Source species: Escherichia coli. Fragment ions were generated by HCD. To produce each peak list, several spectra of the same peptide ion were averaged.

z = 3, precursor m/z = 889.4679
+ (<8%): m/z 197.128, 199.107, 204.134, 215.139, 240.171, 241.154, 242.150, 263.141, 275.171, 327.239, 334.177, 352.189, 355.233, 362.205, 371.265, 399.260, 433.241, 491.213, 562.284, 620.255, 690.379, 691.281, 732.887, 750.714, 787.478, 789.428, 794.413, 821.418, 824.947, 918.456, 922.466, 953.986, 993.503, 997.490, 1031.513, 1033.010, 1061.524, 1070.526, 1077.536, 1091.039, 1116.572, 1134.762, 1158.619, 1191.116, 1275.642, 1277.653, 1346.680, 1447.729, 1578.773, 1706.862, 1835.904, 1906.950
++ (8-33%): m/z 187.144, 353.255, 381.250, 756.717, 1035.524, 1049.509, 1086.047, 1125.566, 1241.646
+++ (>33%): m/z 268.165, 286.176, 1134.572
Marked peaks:
* 204.134 = y2 +GK
* 275.171 = y3 +A
* 362.205 = y4 +S
* 433.241 = y5 +A
* 562.284 = y6 +E
* 690.379 = y7 +K
* 821.418 = y8 +M
* 922.466 = y9 +T
* 993.503 = y10 +A
* 732.887 = y14^2
* 789.428 = y15^2 +I
* 824.947 = y16^2 +A
* 953.986 = y18^2 +EE
* 1035.524 = y19^2 +Y
* 1086.047 = y20^2 +T
* 1134.572 = y21^2 +P
* 1191.116 = y22^2 +L
* 794.413 = y22^3
* 1241.646 = y23^2 +T
* 286.176 = b3 +LAT
* 399.260 = b4 +L
* 1447.729 = y14-NH3
* 1077.536 = y20-NH3^2
* 1125.566 = y21-H2O^2
* 268.165 = b3-H2O
* 381.250 = b4-H2O
* 371.265 = a4
* 187.144 = internal TL-CO
* 197.128 = internal TL-H2O
* 199.107 = internal PT
* 215.139 = internal TL
* 491.213 = internal PTYE
* 620.255 = internal PTYEE
Sequence: LATLPTYEEAIARLMATMKEASAGK
Confidence in the match: firm
Calculated monoisotopic mass: 2665.3819 Da
Share of listed intensity explained: 72%
Protein match: Large ribosomal subunit protein uL10 (rplJ, P0A7J3)
Protein's organism: Escherichia coli